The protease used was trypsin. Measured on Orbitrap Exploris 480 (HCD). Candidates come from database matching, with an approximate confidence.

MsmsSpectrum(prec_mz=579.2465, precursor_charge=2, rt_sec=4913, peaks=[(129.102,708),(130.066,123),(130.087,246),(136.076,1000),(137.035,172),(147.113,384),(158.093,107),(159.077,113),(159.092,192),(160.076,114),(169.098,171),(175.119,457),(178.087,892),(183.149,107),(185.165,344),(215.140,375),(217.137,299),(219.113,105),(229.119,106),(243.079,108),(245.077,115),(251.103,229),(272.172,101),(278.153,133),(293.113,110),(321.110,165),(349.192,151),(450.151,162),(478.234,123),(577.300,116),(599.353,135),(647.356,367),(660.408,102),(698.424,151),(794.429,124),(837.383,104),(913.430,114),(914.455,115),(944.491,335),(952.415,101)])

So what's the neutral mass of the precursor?
1156.478 Da, where the mass equals 2 times (m/z − 1.00728).

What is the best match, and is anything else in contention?
1) (+42.01)-YDEMVEAMK | 90%

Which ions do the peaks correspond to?
- y1-H2O, 129.102
- y1-NH3, 130.087
- Y immonium, 136.076
- y1, 147.113
- a1, 178.087
- int(VE), 229.119
- int(DE), 245.077
- y2, 278.153
- a2, 293.113
- b2, 321.110
- y3, 349.192
- b3, 450.151
- y4, 478.234
- y5, 577.300
- y7, 837.383
- y8, 952.415

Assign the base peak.
It is Y immonium at m/z 136.076: the immonium ion of tyrosine.

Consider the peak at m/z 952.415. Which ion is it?
Ion y8 is the peak at m/z 952.415: the last 8 residues (DEMVEAMK), charge 1+.

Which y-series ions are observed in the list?
y1, y2, y3, y4, y5, y7 and y8.